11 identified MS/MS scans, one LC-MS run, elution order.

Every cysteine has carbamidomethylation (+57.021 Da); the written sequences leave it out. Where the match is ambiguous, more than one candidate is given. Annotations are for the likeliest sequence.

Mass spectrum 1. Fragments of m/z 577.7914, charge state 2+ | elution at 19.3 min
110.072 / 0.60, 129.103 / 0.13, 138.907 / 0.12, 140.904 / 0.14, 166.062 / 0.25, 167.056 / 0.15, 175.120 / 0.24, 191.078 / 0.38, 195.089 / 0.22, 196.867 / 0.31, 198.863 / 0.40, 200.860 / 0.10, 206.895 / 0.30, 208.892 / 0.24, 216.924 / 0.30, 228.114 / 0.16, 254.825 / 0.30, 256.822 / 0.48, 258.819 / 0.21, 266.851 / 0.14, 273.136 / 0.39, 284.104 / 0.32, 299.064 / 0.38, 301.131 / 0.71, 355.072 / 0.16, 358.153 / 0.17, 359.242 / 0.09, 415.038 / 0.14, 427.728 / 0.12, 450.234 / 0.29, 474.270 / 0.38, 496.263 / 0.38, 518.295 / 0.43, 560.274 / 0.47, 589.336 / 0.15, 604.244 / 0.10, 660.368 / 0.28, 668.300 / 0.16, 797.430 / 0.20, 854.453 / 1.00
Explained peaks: 175.120: y1, 359.242: y3, 589.336: y5, 660.368: y6, 797.430: y7, 854.453: y8, 427.728: y8 2+, 496.263: y9 2+, 301.131: b2, 358.153: b3, 273.136: a2, 110.072: imm. H
Top hit: YHGHATEIAR (very strong, 99%)

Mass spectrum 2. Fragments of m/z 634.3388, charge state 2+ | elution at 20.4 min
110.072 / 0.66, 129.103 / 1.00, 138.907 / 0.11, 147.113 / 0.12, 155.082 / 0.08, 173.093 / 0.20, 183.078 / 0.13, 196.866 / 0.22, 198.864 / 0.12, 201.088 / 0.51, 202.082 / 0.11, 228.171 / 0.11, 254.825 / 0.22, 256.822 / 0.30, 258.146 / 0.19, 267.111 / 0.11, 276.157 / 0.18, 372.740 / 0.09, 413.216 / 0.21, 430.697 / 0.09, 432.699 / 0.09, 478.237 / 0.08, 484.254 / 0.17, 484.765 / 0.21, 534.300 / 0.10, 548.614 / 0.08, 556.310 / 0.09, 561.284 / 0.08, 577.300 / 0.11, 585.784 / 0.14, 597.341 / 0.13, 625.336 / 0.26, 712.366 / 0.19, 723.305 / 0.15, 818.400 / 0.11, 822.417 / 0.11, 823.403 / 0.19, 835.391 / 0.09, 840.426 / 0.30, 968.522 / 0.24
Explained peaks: 147.113: y1, 276.157: y2, 413.216: y3, 484.254: y4, 597.341: y5, 712.366: y6, 840.426: y7, 968.522: y8, 484.765: y8 2+, 534.300: y9 2+, 201.088: b2, 556.310: b5, 561.284: b10 2+, 129.103: y1-H2O, 258.146: y2-H2O, 822.417: y7-H2O, 823.403: y7-NH3, 183.078: b2-H2O, 173.093: a2, 625.336: p-H2O 2+, 228.171: int. VK, 267.111: int. HE, 110.072: imm. H
Top hit: EAVKQDIAHEK (very strong, 99%)

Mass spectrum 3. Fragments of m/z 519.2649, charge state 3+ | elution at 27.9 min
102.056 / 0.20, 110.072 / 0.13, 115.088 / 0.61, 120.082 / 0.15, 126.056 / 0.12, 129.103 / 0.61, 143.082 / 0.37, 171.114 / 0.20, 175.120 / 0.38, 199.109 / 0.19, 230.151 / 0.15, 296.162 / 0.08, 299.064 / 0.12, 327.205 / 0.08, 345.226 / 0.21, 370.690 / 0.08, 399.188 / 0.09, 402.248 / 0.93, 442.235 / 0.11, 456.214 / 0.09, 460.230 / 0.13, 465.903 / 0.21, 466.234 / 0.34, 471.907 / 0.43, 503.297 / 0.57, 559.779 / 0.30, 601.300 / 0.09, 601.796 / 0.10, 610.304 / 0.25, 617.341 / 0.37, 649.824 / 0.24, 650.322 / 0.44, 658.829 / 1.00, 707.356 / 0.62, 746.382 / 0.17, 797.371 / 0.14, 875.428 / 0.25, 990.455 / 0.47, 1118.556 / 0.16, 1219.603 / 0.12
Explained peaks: 175.120: y1, 345.226: y3, 402.248: y4, 503.297: y5, 617.341: y6, 746.382: y7, 875.428: y8, 990.455: y9, 1118.556: y10, 559.779: y10 2+, 1219.603: y11, 610.304: y11 2+, 658.829: y12 2+, 707.356: y13 2+, 471.907: y13 3+, 143.082: b2, 601.300: y11-H2O 2+, 649.824: y12-H2O 2+, 650.322: y12-NH3 2+, 115.088: a2, 171.114: int. GI, 199.109: int. PT, 230.151: int. TK, 296.162: int. PPT, 327.205: int. PTK, 442.235: int. PTKD, 102.056: imm. E, 601.796: y11-H2O 2+ isotope
Top hit: AAPPTKDEENTGGIR (very strong, 99%)

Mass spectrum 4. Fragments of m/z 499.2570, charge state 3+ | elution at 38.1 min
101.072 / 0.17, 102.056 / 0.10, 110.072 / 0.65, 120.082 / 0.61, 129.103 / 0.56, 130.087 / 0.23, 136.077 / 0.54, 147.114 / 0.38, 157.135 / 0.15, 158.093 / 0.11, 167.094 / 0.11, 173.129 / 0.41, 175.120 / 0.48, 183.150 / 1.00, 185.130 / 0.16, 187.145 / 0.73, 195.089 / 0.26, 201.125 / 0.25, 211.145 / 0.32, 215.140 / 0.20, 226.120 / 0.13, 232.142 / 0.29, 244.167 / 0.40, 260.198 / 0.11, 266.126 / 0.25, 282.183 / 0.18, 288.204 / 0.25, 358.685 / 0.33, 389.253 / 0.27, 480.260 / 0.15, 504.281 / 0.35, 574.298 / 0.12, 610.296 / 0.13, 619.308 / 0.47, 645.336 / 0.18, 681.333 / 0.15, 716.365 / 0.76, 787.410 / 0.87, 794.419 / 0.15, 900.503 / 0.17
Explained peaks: 175.120: y1, 288.204: y2, 389.253: y3, 504.281: y4, 619.308: y5, 716.365: y6, 358.685: y6 2+, 215.140: b2, 480.260: b5, 158.093: y1-NH3, 187.145: a2, 244.167: a3, 266.126: int. GHA, 110.072: imm. H
Top hit: TIGHAVNSPDDTIR (very strong, 99%)

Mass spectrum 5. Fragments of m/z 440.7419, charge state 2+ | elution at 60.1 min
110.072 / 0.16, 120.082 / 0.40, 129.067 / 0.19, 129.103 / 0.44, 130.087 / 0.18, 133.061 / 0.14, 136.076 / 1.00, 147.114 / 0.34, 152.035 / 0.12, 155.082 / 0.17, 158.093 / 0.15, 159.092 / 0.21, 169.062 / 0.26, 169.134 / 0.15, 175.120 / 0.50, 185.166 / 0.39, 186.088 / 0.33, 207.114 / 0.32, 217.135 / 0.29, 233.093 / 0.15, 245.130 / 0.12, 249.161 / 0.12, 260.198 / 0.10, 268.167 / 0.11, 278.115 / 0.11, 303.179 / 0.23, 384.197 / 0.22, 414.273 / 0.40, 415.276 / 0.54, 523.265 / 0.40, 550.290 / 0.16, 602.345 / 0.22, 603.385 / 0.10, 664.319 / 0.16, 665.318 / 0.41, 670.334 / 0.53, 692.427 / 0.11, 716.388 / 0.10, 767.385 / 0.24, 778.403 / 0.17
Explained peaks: 175.120: y1, 523.265: y4, 670.334: y5, 767.385: y6, 384.197: y6 2+, 158.093: y1-NH3, 120.082: imm. F, 136.076: imm. Y
Top hit: IPFYNAR (very strong, 98%)

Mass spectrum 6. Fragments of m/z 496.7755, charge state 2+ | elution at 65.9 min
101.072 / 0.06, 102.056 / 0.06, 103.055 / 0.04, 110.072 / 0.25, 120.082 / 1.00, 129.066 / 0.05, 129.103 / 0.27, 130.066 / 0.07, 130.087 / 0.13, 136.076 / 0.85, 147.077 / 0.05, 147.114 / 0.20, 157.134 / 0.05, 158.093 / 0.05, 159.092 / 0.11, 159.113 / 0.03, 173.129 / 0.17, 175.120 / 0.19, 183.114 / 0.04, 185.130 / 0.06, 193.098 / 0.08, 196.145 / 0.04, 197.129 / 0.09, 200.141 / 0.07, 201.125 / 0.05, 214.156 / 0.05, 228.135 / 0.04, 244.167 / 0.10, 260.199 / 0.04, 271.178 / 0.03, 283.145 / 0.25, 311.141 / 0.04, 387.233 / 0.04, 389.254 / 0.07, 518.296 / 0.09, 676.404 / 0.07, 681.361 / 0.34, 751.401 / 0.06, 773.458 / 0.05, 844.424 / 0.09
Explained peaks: 147.114: y1, 260.199: y2, 751.401: y7, 129.103: y1-H2O, 130.087: y1-NH3, 101.072: a1, 214.156: a2, 120.082: imm. F
Top hit: QLATDGFIK (strong, 90%)
Likely also present: FYYETLR (2+, m/z 496.25): 175.120: y1, 311.141: b2, 389.254: y3, 518.296: y4, 681.361: y5, 844.424: y6

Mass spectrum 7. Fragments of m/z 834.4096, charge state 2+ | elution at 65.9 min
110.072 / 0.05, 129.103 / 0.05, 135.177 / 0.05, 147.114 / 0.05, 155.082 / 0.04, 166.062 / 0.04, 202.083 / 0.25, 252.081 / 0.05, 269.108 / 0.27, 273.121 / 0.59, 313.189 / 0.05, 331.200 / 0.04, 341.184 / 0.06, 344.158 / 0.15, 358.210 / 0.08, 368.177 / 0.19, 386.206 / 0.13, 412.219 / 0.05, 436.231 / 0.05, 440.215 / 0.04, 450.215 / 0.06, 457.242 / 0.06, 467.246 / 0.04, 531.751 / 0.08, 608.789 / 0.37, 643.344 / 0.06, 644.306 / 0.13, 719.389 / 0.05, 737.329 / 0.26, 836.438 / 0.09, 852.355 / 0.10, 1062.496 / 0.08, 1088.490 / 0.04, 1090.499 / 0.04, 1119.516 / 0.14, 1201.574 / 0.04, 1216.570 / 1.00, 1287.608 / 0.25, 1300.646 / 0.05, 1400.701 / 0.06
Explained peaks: 147.114: y1, 643.344: y6, 1088.490: y10, 1201.574: y11, 1300.646: y12, 269.108: b2, 368.177: b3, 467.246: b4, 129.103: y1-H2O, 110.072: imm. H
Top hit: MHVVLTNDDGPLNDK (strong, 90%)

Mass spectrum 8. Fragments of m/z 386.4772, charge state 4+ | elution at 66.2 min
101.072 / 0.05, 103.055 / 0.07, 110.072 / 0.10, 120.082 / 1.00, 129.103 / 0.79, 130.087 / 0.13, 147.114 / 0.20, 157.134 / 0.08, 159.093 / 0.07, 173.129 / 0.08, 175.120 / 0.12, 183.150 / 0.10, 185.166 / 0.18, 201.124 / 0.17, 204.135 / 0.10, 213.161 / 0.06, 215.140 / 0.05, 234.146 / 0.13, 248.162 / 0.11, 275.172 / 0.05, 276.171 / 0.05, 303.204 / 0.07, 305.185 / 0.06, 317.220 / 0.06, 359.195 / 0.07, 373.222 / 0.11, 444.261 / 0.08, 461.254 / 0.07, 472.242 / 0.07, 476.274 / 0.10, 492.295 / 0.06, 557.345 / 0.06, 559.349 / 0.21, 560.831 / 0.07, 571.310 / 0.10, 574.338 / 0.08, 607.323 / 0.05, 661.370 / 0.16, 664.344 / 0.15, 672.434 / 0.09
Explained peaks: 147.114: y1, 234.146: y2, 305.185: y3, 560.831: y10 2+, 129.103: y1-H2O, 130.087: y1-NH3, 201.124: y4-NH3 2+, 373.222: int. FKP, 492.295: int. HLQL, 101.072: imm. Q, 110.072: imm. H, 120.082: imm. F
Top hit: FFKPINHLQLASK (strong, 90%)

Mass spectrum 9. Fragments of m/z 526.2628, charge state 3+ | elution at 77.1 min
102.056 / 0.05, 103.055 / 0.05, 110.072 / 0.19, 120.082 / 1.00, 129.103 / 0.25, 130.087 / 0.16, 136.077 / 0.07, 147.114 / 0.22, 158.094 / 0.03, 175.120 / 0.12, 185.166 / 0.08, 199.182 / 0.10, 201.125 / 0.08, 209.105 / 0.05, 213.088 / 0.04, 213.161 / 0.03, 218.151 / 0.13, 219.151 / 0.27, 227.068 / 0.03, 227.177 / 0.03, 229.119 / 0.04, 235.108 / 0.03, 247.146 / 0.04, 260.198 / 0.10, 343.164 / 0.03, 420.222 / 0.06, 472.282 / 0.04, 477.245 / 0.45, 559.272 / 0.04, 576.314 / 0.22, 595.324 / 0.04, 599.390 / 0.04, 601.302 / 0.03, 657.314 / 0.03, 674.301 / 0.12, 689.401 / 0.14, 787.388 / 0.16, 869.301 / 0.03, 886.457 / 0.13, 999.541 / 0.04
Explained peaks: 147.114: y1, 218.151: y2, 601.302: y10 2+, 247.146: b2, 129.103: y1-H2O, 130.087: y1-NH3, 201.125: y2-NH3, 657.314: y11-NH3 2+, 219.151: a2, 199.182: int. LI-CO, 227.177: int. LI, 229.119: int. VE, 102.056: imm. E, 110.072: imm. H, 120.082: imm. F
Top hit: FVEDFDDHQLIAK (strong, 90%)

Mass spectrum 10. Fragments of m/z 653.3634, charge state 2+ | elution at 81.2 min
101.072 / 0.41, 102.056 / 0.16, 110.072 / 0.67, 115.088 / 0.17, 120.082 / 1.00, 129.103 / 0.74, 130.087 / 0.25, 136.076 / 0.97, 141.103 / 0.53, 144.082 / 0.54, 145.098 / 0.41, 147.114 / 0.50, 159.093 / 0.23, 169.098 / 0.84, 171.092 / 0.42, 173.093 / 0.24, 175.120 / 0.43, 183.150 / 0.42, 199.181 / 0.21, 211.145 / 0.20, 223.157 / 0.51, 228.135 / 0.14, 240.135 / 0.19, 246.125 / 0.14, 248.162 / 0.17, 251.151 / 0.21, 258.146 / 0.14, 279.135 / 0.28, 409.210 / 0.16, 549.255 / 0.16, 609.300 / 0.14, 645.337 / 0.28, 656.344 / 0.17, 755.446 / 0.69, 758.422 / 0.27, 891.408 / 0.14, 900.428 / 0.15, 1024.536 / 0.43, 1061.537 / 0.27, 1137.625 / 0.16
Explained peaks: 147.114: y1, 409.210: y3, 1024.536: y9, 1137.625: y10, 169.098: b2, 129.103: y1-H2O, 130.087: y1-NH3, 141.103: a2, 120.082: imm. F
Top hit: APISTTNVLFDK (strong, 90%)

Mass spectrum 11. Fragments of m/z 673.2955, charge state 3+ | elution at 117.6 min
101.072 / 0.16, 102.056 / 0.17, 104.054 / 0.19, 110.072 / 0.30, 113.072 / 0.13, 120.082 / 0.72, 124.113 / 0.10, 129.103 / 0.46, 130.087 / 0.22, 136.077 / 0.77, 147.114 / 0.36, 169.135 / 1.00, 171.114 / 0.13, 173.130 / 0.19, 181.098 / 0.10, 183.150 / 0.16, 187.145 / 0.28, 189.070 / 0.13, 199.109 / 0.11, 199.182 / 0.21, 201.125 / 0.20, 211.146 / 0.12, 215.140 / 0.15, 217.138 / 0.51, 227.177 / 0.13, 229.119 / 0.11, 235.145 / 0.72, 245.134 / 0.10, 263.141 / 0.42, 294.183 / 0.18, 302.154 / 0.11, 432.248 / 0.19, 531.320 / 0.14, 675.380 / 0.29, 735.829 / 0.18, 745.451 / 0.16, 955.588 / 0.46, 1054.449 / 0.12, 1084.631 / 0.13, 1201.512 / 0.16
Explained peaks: 147.114: y1, 294.183: y2, 1054.449: y8, 1201.512: y9, 735.829: y12 2+, 245.134: b2, 302.154: b3, 129.103: y1-H2O, 130.087: y1-NH3, 217.138: a2, 104.054: imm. M, 110.072: imm. H, 120.082: imm. F
Top hit: LMGMDPTAFNDCHSFFK (strong, 90%)
Likely also present: VYEPLTLVGLDK (2+, m/z 673.89): 263.141: b2, 432.248: y4, 531.320: y5, 745.451: y7, 955.588: y9, 1084.631: y10

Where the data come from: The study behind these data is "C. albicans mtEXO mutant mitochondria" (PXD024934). The material is from Candida albicans. The sample: material: isolated mitochondria; extract: FASP trypsin digest. Digest: trypsin. Mass spectrometer LTQ Orbitrap Elite, fragmentation HCD.